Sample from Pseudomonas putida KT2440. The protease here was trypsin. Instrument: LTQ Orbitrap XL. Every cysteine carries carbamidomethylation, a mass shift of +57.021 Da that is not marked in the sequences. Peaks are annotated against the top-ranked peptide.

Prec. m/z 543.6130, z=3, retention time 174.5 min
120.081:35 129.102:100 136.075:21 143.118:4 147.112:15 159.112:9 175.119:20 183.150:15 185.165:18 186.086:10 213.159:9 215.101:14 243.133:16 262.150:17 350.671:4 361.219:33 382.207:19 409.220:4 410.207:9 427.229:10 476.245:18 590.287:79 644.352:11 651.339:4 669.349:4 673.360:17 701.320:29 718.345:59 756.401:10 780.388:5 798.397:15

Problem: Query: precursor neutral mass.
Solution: 1627.817 Da, which is the difference m/z − 1.00728 multiplied by 3.

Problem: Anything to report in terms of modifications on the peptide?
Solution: Modifications to report: none.

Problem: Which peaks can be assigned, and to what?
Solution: y1 +R = 175.119, y2 +S = 262.150, y3 +V = 361.219, y4 +D = 476.245, y5 +N = 590.287, y6 +Q = 718.345, b4 = 427.229, b6 +IE = 669.349, b7 +E = 798.397, y6-NH3 = 701.320, y6-H2O++ = 350.671, b4-H2O = 409.220, b6-H2O = 651.339, b7-H2O = 780.388, internal QG = 186.086, internal DV = 215.101, internal IE = 243.133

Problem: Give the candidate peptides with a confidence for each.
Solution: QQGIIEELQNDVSR
Match confidence: secure

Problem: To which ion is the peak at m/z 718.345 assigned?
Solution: m/z 718.345 = y6; the last 6 residues (QNDVSR), charge 1+.